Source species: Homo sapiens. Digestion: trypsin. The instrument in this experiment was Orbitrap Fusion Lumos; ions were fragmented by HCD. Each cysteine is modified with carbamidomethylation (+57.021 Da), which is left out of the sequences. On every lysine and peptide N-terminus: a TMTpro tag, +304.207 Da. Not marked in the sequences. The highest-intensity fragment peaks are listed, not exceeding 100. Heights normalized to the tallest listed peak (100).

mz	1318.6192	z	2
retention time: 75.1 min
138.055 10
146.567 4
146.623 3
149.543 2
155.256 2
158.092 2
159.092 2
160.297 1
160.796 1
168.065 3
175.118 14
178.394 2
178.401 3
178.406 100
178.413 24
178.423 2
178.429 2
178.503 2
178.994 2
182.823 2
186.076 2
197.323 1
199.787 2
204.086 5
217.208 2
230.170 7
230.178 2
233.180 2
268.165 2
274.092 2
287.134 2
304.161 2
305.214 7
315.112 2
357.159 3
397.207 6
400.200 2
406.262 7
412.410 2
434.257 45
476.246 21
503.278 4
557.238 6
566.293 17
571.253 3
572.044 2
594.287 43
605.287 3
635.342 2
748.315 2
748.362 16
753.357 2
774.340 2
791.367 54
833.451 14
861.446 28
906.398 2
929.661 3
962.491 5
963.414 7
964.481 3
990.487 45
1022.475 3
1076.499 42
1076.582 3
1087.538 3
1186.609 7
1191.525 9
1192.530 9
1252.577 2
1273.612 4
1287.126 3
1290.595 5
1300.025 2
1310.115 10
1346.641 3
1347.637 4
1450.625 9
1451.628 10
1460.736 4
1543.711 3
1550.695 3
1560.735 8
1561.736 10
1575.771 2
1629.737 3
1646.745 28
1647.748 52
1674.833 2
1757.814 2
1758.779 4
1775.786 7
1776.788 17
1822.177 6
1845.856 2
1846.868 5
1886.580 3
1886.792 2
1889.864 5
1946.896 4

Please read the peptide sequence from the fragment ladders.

Converting the precursor at m/z 1318.6192 (2+) to neutral mass gives 2635.224 Da.

y series, reading in from the C-terminus, initial value water plus a proton (19.018):
y1 175.118: +156.100 = R
y2 304.161: +129.043 = E
y4 476.246: +172.085 = a gap (could be A + T, in either order)
y5 605.287: +129.041 = E
y6 791.367: +186.080 = W
y7 906.398: +115.031 = D
y8 963.414: +57.016 = G
y9 1076.499: +113.085 = L/I
y10 1191.525: +115.026 = D
y11 1290.595: +99.070 = V
y12 1450.625: +160.030 = C(+57.02)
y14 1646.745: +196.120 = a gap (could be P + V, in either order)
y15 1775.786: +129.041 = E
MH+ - last y ion: 860.45 = a stretch that the mass alone does not identify

b ladder from the N-terminus, baseline proton = 1.007:
b1 434.257: +433.250 = E with the terminal +304.21
b2 594.287: +160.030 = C(+57.02)
b4 748.362: +154.075 = a gap (could be G + P, in either order)
b5 861.446: +113.084 = L/I
b6 990.487: +129.041 = E
b7 1087.538: +97.051 = P
b8 1186.609: +99.071 = V
b9 1346.641: +160.032 = C(+57.02)
b11 1560.735: +214.094 = a gap (could be D + V, in either order)
b? 1845.856: +285.121 = a stretch that the mass alone does not identify

Putting the steps together: EC<gap 154.075>LEPVCVDLGDWE<gap 172.085>ER. This is not a full sequence. I and L are not distinguished.

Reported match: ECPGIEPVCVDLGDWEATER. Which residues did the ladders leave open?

154.075 Da is PG, whose residues add up to 154.074.
172.085 Da is AT, whose residues add up to 172.085.
Its calculated mass is 2635.222 Da, and the precursor gives 2635.224.

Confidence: 99%
Ion assignments:
m/z 158.092: y1-NH3
m/z 159.092: imm(W)
m/z 175.118: y1
m/z 268.165: internal PGI
m/z 287.134: y2-NH3
m/z 304.161: y2
m/z 305.214: intact tag
m/z 315.112: internal CPG
m/z 357.159: internal PVC
m/z 397.207: internal PGIE
m/z 406.262: a1
m/z 434.257: b1
m/z 476.246: y4
m/z 566.293: a2
m/z 571.253: internal PVCVD
m/z 594.287: b2
m/z 605.287: y5
m/z 748.362: b4
m/z 774.340: y6-NH3
m/z 791.367: y6
m/z 833.451: a5
m/z 861.446: b5
m/z 906.398: y7
m/z 962.491: a6
m/z 963.414: y8
m/z 990.487: b6
m/z 1076.499: y9
m/z 1087.538: b7
m/z 1186.609: b8
m/z 1191.525: y10
m/z 1192.530: y10 13C
m/z 1290.595: y11
m/z 1346.641: b9
m/z 1347.637: b9 13C
m/z 1450.625: y12
m/z 1451.628: y12 13C
m/z 1560.735: b11
m/z 1561.736: b11 13C
m/z 1646.745: y14
m/z 1647.748: y14 13C
m/z 1775.786: y15
m/z 1845.856: b14